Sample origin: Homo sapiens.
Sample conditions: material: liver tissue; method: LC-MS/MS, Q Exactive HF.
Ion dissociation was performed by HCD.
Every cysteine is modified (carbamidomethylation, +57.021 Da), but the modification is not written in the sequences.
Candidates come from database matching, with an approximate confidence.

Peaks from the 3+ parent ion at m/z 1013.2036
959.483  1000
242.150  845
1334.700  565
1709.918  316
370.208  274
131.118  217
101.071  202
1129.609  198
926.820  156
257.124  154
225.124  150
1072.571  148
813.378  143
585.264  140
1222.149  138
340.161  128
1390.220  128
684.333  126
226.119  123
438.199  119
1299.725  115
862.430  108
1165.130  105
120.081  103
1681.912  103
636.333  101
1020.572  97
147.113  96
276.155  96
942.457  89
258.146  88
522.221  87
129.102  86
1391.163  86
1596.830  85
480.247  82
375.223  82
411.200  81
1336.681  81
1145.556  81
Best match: IQQPQNASMFVNRPALGILPPENFVEK
Est. probability: 0.99
Theoretical neutral mass: 3036.5855 Da
Error: +1.1 ppm
Intensity explained: 81%
Bond coverage: 14 of 26
Neutral mass: 3036.589 Da
Annotated peaks:
147.113  y1
276.155  y2
375.223  y3
636.333  y5
862.430  y7
959.483  y8
480.247  y8(2+)
1072.571  y9
1020.572  y18(2+)
1129.609  y20(2+)
1165.130  y21(2+)
1222.149  y22(2+)
1334.700  y24(2+)
242.150  b2
370.208  b3
1145.556  b10
129.102  y1-H2O
258.146  y2-H2O
942.457  y8-NH3
1390.220  y25-NH3(2+)
225.124  b2-NH3
226.119  int(QP)
257.124  int(QQ)
340.161  int(PQN)
411.200  int(PQNA)
438.199  int(PPEN)
585.264  int(PPENF)
684.333  int(PPENFV)
101.071  immonium Q
120.081  immonium F